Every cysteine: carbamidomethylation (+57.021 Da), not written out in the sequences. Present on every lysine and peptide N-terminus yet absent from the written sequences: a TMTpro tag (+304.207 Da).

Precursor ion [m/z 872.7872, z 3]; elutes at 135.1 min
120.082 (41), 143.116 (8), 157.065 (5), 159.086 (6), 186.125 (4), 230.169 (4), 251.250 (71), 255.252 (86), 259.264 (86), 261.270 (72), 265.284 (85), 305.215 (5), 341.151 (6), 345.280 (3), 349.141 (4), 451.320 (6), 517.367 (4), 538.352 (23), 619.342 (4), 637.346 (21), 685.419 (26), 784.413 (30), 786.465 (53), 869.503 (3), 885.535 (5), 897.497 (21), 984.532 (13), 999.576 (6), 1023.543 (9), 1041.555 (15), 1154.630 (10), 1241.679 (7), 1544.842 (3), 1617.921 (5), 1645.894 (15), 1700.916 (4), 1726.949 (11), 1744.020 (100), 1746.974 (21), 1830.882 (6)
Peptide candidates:
1. SSGTFLSGLSDCTNVTFSK	99%
Mass error: -0.0 ppm; Matched intensity: 34%; Bonds covered: 13 of 18; Observed mass: 2615.340 Da; Stretches of unproven order: S1-T4, D11-T13
Annotation:
120.082 41 imm F
143.116 8 ?
157.065 5 ?
159.086 6 ?
186.125 4 ?
230.169 4 ?
251.250 71 ?
255.252 86 ?
259.264 86 ?
261.270 72 ?
265.284 85 ?
305.215 5 whole tag
341.151 6 ?
345.280 3 ?
349.141 4 ?
451.320 6 y1
517.367 4 ?
538.352 23 y2
619.342 4 b4-H2O
637.346 21 b4
685.419 26 y3
784.413 30 b5
786.465 53 y4
869.503 3 a6
885.535 5 y5
897.497 21 b6
984.532 13 b7
999.576 6 y6
1023.543 9 b8-H2O
1041.555 15 b8
1154.630 10 b9
1241.679 7 b10
1544.842 3 ?
1617.921 5 ?
1645.894 15 ?
1700.916 4 ?
1726.949 11 ?
1744.020 100 ?
1746.974 21 ?
1830.882 6 b15

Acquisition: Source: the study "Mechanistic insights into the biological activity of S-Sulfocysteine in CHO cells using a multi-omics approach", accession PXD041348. The analysed material came from Cricetulus griseus. The sample: run type: fraction series; strain: CHO-K1 GS; material: cells; extract: tryptic peptides, high pH reversed-phase fraction; fraction: fraction 4. Protease for the digest: trypsin. Data were collected on timsTOF Pro.